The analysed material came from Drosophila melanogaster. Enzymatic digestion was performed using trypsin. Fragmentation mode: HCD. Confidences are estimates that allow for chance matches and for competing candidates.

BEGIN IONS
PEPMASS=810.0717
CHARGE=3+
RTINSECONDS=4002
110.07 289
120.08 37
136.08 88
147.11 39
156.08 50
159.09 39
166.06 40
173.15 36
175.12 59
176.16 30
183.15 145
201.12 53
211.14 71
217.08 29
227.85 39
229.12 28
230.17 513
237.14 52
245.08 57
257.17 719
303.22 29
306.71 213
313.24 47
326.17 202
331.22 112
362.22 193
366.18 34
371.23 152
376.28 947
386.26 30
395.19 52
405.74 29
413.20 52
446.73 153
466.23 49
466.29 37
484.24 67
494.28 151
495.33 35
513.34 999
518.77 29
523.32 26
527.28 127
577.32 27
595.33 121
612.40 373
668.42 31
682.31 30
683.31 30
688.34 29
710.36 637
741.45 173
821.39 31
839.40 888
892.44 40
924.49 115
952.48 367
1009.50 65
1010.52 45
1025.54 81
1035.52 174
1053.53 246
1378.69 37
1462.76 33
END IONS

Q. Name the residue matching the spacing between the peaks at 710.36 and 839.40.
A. The residue mass of glutamate (E) is 129.04, which matches the gap of 129.04.

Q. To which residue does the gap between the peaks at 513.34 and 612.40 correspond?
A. Gap 99.06: valine (V), residue mass 99.07.

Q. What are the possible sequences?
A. [+229.1629]-TYTDELTPLDSAC[+47.9847]EVHK[+229.1629]
Assignment confidence: fairly confident

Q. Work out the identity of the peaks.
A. 110.07 [imm(H)]; 136.08 [imm(Y)]; 183.15 [internal PL-CO]; 201.12 [internal LD-CO]; 211.14 [internal PL]; 217.08 [internal TD]; 229.12 [internal LD]; 230.17 [intact tag]; 237.14 [internal VH]; 245.08 [internal DE]; 257.17 [y2++]; 303.22 [a1]; 306.71 [y3++]; 326.17 [internal PLD]; 331.22 [b1]; 362.22 [y4-H2O++]; 366.18 [internal EVH]; 371.23 [y4++]; 376.28 [y1]; 413.20 [internal PLDS]; 446.73 [y5++]; 466.29 [a2]; 484.24 [internal PLDSA]; 494.28 [b2]; 495.33 [y2-H2O]; 513.34 [y2]; 577.32 [b3-H2O]; 595.33 [b3]; 612.40 [y3]; 688.34 [y10++]; 710.36 [b4]; 741.45 [y4]; 821.39 [b5-H2O]; 839.40 [b5]; 892.44 [y5]; 924.49 [a6]; 952.48 [b6]; 1025.54 [a7]; 1035.52 [b7-H2O]; 1053.53 [b7]; 1378.69 [b10]

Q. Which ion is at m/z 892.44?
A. The ion y5 accounts for m/z 892.44: the last 5 residues (CEVHK), charge 1+.

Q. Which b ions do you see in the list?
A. b1, b2, b3, b4, b5, b6, b7 and b10.

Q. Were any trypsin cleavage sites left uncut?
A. Zero missed sites.